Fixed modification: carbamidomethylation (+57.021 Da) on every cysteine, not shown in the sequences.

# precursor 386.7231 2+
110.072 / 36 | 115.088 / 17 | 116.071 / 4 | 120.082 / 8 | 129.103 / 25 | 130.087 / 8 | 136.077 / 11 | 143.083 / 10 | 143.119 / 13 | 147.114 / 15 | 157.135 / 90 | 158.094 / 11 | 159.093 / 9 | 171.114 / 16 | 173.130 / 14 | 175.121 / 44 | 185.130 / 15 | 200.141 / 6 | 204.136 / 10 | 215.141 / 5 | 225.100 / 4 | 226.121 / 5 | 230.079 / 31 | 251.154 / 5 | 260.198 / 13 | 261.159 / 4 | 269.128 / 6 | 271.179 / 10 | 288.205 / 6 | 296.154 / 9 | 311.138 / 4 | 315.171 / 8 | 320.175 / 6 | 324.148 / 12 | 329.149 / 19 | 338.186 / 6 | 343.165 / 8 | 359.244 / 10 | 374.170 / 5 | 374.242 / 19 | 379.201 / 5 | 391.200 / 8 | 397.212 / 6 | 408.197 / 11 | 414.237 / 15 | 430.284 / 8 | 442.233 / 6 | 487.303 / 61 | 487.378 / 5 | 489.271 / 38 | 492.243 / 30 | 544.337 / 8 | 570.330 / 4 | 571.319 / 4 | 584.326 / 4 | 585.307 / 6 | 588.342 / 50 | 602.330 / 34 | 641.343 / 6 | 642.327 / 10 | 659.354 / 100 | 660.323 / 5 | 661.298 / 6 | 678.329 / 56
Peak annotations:
143.119 a(2)
158.094 y(1)-NH3
171.114 b(2)
175.121 y(1)
230.079 int GN(deam)G
271.179 y(2)-NH3
288.205 y(2)
315.171 a(4)
343.165 b(4)
359.244 y(3)
430.284 y(4)
487.303 y(5)
585.307 y(6)-NH3
602.330 y(6)
642.327 y(7)-NH3
659.354 y(7)
Interpretation: LGN(deam)GAALR - confident, 99%
Mods: deamidation on N3
Chemical formula: C32H57N11O11
Backbone bonds with an ion: 7 of 7
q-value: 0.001
Precursor neutral mass: 771.432 Da

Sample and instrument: Protein cleavage by trypsin. Acquisition details: instrument Orbitrap Fusion Lumos, fragmentation HCD.